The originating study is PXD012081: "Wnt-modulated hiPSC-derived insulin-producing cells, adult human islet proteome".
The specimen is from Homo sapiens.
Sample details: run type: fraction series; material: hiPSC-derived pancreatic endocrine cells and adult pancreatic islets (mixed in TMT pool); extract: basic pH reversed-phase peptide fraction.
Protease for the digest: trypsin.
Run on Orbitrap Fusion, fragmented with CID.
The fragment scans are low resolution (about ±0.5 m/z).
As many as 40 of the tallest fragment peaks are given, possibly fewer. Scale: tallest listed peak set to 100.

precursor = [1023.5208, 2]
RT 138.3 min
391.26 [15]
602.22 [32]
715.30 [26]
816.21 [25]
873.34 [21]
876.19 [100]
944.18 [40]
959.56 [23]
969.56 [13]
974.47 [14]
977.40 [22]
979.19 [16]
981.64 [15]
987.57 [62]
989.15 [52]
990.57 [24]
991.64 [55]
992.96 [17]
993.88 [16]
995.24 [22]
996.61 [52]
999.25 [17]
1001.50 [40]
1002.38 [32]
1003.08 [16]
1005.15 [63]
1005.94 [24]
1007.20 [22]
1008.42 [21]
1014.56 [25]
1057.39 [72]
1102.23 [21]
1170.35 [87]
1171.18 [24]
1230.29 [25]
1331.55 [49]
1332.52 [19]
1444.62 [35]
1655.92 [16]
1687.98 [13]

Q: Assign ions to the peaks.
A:
- 391.26: y3+ +ESR
- 876.19: y7+
- 989.15: y8+ +L
- 1102.23: y9+ +L
- 1230.29: y11+ +GA
- 1331.55: y12+ +T
- 1444.62: y13+ +I
- 602.22: b3+ +[+229.1629]-ENE
- 715.30: b4+ +I
- 816.21: b5+ +T
- 873.34: b6+ +G
- 944.18: b7+ +A
- 1057.39: b8+ +L
- 1170.35: b9+ +L
- 1014.56: precursor-H2O++
- 1171.18: b9+ iso1
- 1332.52: y12+ iso1

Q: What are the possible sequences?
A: [+229.1629]-ENEITGALLPC[+57.0215]LDESR
Probability correct: 99%

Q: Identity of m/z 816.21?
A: m/z 816.21 represents b5+, namely the first 5 residues (ENEIT), charge 1+.